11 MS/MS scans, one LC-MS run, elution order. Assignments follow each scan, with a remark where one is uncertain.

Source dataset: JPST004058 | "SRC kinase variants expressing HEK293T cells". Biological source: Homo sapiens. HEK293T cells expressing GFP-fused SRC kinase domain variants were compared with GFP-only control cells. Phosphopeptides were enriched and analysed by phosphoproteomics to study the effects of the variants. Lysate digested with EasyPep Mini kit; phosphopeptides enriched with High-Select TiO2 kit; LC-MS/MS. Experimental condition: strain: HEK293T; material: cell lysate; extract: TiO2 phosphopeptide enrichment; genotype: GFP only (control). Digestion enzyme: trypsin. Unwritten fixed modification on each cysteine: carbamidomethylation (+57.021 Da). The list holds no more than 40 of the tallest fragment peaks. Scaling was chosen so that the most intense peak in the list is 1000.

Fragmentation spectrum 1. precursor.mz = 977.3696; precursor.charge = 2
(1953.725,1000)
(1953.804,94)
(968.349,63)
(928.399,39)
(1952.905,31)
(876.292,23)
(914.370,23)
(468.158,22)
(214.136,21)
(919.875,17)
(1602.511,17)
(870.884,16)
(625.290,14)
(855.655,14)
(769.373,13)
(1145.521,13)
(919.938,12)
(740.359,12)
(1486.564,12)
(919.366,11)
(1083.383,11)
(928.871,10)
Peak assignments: 468.158 = b4; 968.349 = precursor-H2O(2+); 1145.521 = y11; 1486.564 = y14; 1602.511 = b15-NH3; 1953.725 = precursor
ID: RGSS[Phospho]SSS[Phospho]PEHSASSDSTK
Assignment confidence: doubtful, 15%
Not ruled out: RGS[Phospho]SSSS[Phospho]PEHSASSDSTK - doubtful, 10%; RGS[Phospho]SS[Phospho]SSPEHSASSDSTK - doubtful, 5%

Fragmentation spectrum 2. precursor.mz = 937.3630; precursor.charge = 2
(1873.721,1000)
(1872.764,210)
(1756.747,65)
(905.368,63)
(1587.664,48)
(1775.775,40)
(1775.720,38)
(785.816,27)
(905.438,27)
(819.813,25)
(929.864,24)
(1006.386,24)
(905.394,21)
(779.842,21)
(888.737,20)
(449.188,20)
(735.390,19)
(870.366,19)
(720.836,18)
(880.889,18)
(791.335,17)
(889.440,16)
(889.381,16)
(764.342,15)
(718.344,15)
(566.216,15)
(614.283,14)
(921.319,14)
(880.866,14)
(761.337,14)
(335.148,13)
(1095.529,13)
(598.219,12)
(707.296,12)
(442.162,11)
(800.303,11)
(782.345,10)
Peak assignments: 335.148 = y2; 449.188 = y3; 598.219 = b5; 614.283 = b6-H3PO4; 905.368 = precursor-CH4SO(2+); 1587.664 = y13-H3PO4; 1873.721 = precursor
ID: TSS[Phospho]LENHDQM[Oxidation]SVNCR
Assignment confidence: tentative, 55%
Not ruled out: TSSLENHDQM[Oxidation]S[Phospho]VNCR - doubtful, 15%; TS[Phospho]SLENHDQM[Oxidation]SVNCR - doubtful, 10%; T[Phospho]SSLENHDQM[Oxidation]SVNCR - doubtful, 10%
Taxon: Homo sapiens

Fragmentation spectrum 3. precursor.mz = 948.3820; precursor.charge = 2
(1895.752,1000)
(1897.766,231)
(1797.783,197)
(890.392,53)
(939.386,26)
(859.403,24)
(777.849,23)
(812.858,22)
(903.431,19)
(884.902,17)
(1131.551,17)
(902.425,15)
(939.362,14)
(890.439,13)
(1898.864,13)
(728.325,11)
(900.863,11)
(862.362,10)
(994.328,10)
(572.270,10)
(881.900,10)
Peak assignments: 572.270 = y6; 777.849 = y14(2+); 812.858 = y15-NH3(2+); 902.425 = y9; 939.386 = precursor-H2O(2+); 994.328 = b8; 1895.752 = precursor
ID: S[Phospho]SSTRS[Phospho]IDTQTPGGADR
Assignment confidence: doubtful, 15%
Not ruled out: SSS[Phospho]TRS[Phospho]IDTQTPGGADR - doubtful, 15%; SS[Phospho]STRS[Phospho]IDTQTPGGADR - doubtful, 10%; S[Phospho]SST[Phospho]RSIDTQTPGGADR - doubtful, 5%

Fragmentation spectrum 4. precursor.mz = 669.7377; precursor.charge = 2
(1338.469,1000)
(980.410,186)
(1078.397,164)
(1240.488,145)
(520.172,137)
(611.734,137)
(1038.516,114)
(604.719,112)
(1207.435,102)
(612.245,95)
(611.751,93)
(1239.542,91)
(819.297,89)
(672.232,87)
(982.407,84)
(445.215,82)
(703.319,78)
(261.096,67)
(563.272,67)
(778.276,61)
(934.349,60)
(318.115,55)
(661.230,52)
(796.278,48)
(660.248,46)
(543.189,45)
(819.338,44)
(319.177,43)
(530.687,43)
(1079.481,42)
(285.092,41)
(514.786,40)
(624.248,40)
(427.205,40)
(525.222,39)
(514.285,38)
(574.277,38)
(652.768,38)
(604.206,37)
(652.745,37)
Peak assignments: 318.115 = b3; 445.215 = y5-H3PO4; 520.172 = b5; 530.687 = y10-H2O(2+); 543.189 = y5; 604.206 = y11(2+); 661.230 = precursor-NH3(2+); 672.232 = y6; 778.276 = b7-H2O; 796.278 = b7; 819.297 = y7; 980.410 = y10-H3PO4; 1078.397 = y10; 1207.435 = y11; 1338.469 = precursor
ID: MEGSDFESS[Phospho]GGR
Assignment confidence: tentative, 60%
Not ruled out: MEGSDFES[Phospho]SGGR - doubtful, 35%
Taxon: Homo sapiens

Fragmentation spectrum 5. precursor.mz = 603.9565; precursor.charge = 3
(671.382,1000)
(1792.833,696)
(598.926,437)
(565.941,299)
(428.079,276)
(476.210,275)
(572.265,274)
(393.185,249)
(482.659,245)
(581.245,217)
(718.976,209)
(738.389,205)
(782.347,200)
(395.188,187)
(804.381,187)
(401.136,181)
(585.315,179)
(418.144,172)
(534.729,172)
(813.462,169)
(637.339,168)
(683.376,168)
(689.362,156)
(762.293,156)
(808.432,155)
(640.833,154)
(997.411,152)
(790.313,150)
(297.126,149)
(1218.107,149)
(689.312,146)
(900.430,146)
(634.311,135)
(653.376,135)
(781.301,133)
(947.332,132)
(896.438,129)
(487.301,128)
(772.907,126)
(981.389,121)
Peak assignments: 487.301 = y4; 640.833 = y13(2+); 653.376 = y6-H2O; 671.382 = y6; 689.362 = y14(2+); 813.462 = y8; 997.411 = b10
ID: APS[Phospho]PPPPGSEAAPSPSKR
Assignment confidence: fairly confident, 90%
Modified residues: phosphorylation on S3
Formula: C75H121N22O28P
Bond coverage: 5 of 17
Taxon: Homo sapiens

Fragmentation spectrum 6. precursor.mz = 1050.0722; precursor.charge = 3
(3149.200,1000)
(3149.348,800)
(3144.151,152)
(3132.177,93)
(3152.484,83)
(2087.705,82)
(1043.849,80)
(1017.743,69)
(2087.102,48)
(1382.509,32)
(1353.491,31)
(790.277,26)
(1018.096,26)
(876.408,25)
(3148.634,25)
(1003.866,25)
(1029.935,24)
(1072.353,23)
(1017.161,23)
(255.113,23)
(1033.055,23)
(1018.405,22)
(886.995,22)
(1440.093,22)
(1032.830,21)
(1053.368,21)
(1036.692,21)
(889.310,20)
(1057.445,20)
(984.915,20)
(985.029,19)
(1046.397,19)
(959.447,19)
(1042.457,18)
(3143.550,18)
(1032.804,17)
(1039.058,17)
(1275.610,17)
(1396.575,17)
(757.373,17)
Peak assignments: 255.113 = b3-H2O; 757.373 = y6-H2O; 790.277 = y12(2+); 876.408 = b10; 889.310 = y14-H3PO4(2+); 1018.405 = y7; 1043.849 = y16(2+); 1353.491 = y23(2+)
ID: ANSIGSTSASSVPNT[Phospho]DDEDSDY[Phospho]HQEAYK
Assignment confidence: doubtful, 25%
Not ruled out: ANSIGSTSASSVPNT[Phospho]DDEDSDYHQEAY[Phospho]K - doubtful, 15%; ANSIGSTSASSVPNTDDEDS[Phospho]DY[Phospho]HQEAYK - doubtful, 5%

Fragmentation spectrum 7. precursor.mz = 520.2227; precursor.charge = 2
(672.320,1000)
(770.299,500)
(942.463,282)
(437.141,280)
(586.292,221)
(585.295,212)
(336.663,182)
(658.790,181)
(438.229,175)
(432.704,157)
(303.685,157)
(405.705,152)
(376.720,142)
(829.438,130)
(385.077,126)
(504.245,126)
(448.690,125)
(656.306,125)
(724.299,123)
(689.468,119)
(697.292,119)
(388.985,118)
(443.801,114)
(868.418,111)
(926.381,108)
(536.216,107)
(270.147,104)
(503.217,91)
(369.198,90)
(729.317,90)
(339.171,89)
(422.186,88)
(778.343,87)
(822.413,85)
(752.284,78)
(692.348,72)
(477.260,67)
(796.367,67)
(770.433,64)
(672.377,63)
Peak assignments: 270.147 = b3; 336.663 = y6-H3PO4(2+); 339.171 = b4-H2O; 369.198 = y3; 504.245 = b5; 585.295 = y5-H3PO4; 672.320 = y6-H3PO4; 752.284 = y6-H2O; 770.299 = y6; 926.381 = y8
ID: [Acetyl]-AGVSFS[Phospho]GHR
Assignment confidence: confident, 98%
Modified residues: acetylation on the N-terminus and phosphorylation on S6
Formula: C41H63N14O16P
Bond coverage: 4 of 8
Taxon: Homo sapiens

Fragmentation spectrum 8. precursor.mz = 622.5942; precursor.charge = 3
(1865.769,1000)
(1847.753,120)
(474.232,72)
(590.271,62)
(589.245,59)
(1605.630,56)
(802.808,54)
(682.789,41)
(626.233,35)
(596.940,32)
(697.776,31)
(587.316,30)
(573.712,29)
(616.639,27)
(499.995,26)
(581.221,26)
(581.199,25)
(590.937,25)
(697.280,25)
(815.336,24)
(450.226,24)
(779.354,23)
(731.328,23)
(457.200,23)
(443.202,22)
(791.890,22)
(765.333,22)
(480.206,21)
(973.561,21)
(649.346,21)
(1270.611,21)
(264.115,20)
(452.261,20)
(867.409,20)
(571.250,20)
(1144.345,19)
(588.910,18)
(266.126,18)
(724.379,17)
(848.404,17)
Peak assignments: 457.200 = y4-NH3; 474.232 = y4; 587.316 = y5; 588.910 = y14(3+); 697.280 = y11(2+); 697.776 = y11(2+)+i; 724.379 = y6; 765.333 = y13-H3PO4(2+); 802.808 = b13(2+); 1865.769 = precursor
ID: THSFENVS[Phospho]CHLPDSR
Assignment confidence: leaning, 80%
Not ruled out: THS[Phospho]FENVSCHLPDSR - doubtful, 5%
Taxon: Homo sapiens

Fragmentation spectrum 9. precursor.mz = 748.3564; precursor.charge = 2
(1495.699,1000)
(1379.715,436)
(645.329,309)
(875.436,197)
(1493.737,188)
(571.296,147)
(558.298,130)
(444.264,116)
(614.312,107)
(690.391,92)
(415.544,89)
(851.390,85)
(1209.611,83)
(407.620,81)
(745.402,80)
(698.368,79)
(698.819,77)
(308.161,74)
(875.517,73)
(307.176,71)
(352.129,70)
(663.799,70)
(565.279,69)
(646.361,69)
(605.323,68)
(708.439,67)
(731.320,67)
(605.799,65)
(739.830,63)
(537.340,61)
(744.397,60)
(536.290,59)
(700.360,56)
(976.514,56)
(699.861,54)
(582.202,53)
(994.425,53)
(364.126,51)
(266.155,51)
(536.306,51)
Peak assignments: 364.126 = internal S[Phospho]PV; 444.264 = y4; 536.290 = y10(2+); 558.298 = y5; 614.312 = y12-H3PO4(2+); 645.329 = y6; 698.819 = y13(2+); 739.830 = precursor-NH3(2+); 744.397 = y7; 851.390 = b8; 875.436 = y8; 1495.699 = precursor
ID: VASS[Phospho]PVMVSNPATR
Assignment confidence: leaning, 80%
Not ruled out: VAS[Phospho]SPVMVSNPATR - doubtful, 15%
Taxon: Homo sapiens

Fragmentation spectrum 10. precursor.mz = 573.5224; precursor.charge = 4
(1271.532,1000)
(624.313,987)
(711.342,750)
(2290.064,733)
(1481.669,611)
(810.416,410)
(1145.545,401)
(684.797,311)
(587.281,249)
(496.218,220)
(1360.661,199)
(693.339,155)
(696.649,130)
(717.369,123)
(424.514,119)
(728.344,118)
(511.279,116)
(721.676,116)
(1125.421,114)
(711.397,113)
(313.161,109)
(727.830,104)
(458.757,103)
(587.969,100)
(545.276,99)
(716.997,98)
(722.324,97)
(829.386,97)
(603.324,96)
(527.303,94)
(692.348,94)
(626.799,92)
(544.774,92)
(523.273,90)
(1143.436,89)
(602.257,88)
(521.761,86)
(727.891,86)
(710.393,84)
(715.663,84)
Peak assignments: 424.514 = b10(3+); 587.281 = b10-H3PO4(2+); 624.313 = y5; 684.797 = b11(2+); 692.348 = b12-H3PO4(2+); 693.339 = y6-H2O; 711.342 = y6; 715.663 = b18(3+); 810.416 = y7; 1271.532 = b10; 1481.669 = b12
ID: KSES[Phospho]PFRETEPLVSPHQDK
Assignment confidence: leaning, 65%
Not ruled out: KS[Phospho]ESPFRETEPLVSPHQDK - doubtful, 20%
Taxon: Homo sapiens

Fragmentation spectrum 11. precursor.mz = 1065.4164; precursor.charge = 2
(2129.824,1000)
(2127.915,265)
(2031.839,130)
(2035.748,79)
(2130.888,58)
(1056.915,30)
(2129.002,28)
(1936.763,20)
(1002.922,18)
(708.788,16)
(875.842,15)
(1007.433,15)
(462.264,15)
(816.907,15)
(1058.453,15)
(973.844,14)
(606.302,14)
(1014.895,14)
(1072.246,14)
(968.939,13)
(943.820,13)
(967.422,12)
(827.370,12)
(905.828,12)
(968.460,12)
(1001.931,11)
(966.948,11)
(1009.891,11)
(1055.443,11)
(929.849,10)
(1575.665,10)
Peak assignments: 462.264 = y4; 967.422 = y9; 1056.915 = precursor-NH3(2+); 2129.824 = precursor
ID: YS[Phospho]EPRPWS[Phospho]STDSDSSLR
Assignment confidence: doubtful, 10%
Not ruled out: YSEPRPWS[Phospho]STDS[Phospho]DSSLR - doubtful, 10%; YSEPRPWSS[Phospho]TDS[Phospho]DSSLR - doubtful, 5%; YSEPRPWS[Phospho]S[Phospho]TDSDSSLR - doubtful, 5%